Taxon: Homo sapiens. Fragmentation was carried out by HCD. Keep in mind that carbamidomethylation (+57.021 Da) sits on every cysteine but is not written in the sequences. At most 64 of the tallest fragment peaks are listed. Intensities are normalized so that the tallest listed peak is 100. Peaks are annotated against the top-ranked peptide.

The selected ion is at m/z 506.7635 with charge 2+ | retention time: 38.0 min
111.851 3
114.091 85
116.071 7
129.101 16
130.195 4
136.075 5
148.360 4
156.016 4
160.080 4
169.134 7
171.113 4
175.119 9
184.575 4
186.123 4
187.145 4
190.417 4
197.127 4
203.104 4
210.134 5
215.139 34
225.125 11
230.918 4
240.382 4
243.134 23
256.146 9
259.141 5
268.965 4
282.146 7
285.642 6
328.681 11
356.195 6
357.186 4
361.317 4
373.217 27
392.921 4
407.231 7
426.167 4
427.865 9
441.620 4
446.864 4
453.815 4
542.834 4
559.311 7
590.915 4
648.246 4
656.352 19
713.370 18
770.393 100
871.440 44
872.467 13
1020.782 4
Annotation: a1 at 114.091, y1 at 175.119, a2 at 215.139, b2-H2O at 225.125, b2 at 243.134, y2-NH3 at 259.141, b3-H2O at 282.146, y5 2+ at 328.681, y3-NH3 at 356.195, y6 2+ at 357.186, y3 at 373.217, y5 at 656.352, y6 at 713.370, y7 at 770.393, y8 at 871.440
Best match: (ac)-VTGGPWPTR
Estimated probability: 0.99
Formula: C46H69N13O13
Theoretical neutral mass: 1011.5138 Da
Mass error: -1.3 ppm
Intensity explained: 68%
Backbone bonds with an ion: 6 of 8
Protein: Marginal zone B- and B1-cell-specific protein (MZB1, Q8WU39)
Organism: Homo sapiens
Precursor neutral mass: 1011.512 Da
Order taken from the database: P5-W6, P7-T8